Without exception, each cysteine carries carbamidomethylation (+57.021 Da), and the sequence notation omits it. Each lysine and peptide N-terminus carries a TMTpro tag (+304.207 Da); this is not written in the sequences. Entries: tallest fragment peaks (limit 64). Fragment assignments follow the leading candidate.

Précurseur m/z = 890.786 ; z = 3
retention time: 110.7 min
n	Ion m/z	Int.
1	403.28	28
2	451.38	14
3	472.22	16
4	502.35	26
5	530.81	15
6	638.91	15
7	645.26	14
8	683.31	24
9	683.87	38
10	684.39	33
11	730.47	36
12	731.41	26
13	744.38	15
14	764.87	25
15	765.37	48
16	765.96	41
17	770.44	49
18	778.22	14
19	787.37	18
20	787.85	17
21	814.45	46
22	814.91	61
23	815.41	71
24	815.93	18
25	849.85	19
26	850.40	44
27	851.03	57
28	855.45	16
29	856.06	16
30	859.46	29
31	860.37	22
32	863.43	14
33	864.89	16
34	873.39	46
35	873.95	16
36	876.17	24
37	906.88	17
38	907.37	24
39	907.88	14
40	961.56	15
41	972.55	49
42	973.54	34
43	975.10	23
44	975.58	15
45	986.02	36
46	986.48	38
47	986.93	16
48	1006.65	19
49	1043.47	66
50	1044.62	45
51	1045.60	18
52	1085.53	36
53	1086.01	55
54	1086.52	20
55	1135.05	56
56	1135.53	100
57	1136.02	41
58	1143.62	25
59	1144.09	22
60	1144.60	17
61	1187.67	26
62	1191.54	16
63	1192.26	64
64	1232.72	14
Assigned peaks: 403.28 y3, 502.35 y4, 730.47 y6, 764.87 b10(2+), 814.45 b11(2+), 850.40 b12(2+), 859.46 y7, 906.88 b13(2+), 972.55 y8, 973.54 y8 iso1, 1043.47 y9, 1044.62 y9 iso1, 1085.53 b16(2+), 1135.05 b17(2+), 1191.54 b18(2+)
Top candidate: NCLALECEAYVAIEDIVIDR
Conf.: fairly high
PTMs: only the fixed ones
Molecular formula: C109[13C]7H189N27[15N]2O38S2
From protein: Uncharacterized protein (KY5_6404c, A0A291QIL1)
Measured neutral mass: 2669.336 Da
Peptide ends: one end was not made by the enzyme
Residues whose order the peaks leave open: N1-Y10, D15-I16, D19-R20

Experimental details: The sample was obtained from Streptomyces formicae. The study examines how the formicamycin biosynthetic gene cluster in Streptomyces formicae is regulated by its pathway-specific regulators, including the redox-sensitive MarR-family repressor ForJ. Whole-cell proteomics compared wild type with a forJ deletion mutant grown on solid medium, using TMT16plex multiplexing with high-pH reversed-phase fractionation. Sample conditions: material: whole-cell biomass; medium: SFM agar; time: 5 days growth. Proteins were cut into peptides with trypsin. Measured on Orbitrap Eclipse (CID). Fragments were measured at unit resolution, so match them within 0.5 m/z.